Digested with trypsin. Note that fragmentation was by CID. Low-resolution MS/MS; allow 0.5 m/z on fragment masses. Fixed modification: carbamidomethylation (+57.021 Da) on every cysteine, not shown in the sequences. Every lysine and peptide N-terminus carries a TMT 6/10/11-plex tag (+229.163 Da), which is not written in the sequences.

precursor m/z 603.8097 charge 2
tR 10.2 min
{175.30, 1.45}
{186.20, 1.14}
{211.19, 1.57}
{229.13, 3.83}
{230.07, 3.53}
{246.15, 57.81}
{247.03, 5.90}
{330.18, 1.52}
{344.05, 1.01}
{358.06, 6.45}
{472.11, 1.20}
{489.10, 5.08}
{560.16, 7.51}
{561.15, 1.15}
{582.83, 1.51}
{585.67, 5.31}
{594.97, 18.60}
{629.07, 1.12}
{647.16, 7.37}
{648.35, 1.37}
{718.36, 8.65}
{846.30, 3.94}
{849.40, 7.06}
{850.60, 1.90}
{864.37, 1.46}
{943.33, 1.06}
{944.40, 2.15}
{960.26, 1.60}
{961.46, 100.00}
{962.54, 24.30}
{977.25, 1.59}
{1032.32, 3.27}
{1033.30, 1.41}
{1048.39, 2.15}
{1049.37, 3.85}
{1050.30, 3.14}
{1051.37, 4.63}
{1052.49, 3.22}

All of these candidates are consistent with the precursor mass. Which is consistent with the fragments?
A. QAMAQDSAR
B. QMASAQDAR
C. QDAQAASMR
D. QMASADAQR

It's B: QMASAQDAR.

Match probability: 99%
Annotation: y(2) = 246.15 | y(8) = 849.40 | b(1) = 358.06 | b(6) = 846.30 | b(7) = 961.46 | b(8) = 1032.32 | y(2)-17 = 229.13 | b(7)-18 = 943.33 | b(7)-17 = 944.40 | y(7) or b(5) = 718.36 | p-18^2 = 594.97 | y(8) iso1 = 850.60 | b(7) iso1 = 962.54 | b(8) iso1 = 1033.30